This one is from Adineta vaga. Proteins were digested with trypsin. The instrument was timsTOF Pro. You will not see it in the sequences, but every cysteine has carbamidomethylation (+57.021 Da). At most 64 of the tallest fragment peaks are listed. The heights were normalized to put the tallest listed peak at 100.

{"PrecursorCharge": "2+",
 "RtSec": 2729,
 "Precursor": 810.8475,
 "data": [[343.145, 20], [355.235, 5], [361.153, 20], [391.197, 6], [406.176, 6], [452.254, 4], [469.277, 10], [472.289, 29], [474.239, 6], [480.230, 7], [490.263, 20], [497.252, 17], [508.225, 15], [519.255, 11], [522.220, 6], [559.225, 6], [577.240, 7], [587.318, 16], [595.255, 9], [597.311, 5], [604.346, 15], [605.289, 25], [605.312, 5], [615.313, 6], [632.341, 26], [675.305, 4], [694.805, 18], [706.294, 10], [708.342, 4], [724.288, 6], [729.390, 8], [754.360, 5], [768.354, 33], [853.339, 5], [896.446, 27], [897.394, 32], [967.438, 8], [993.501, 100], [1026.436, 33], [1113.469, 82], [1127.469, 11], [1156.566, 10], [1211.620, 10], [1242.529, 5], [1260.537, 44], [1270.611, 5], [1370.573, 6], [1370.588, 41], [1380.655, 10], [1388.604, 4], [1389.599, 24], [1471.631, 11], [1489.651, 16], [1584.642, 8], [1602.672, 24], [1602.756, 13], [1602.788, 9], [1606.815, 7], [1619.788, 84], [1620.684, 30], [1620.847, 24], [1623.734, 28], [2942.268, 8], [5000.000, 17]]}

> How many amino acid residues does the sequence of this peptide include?
13 residues in total.

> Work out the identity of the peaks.
y4 490.263, y5 605.289, y6 768.354, y7 897.394, y8 1026.436, y9 1113.469, y10 1260.537, y11 1388.604, y11^2+ 694.805, y12 1489.651, b3 361.153, b4 508.225, b5 595.255, b6 724.288, b7 853.339, y10-H2O 1242.529, y11-H2O 1370.588, y12-H2O 1471.631, b3-H2O 343.145, b5-H2O 577.240, b6-H2O 706.294, a4 480.230, prec 1620.684

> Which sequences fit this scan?
  MTQFSEEYDSIDR (firm)

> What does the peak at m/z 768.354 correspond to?
m/z 768.354 corresponds to y6, i.e. the last 6 residues (YDSIDR), charge 1+.

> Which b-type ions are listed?
b3, b4, b5, b6 and b7.

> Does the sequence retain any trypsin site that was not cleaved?
There are none.

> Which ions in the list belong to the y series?
y4, y5, y6, y7, y8, y9, y10, y11 and y12.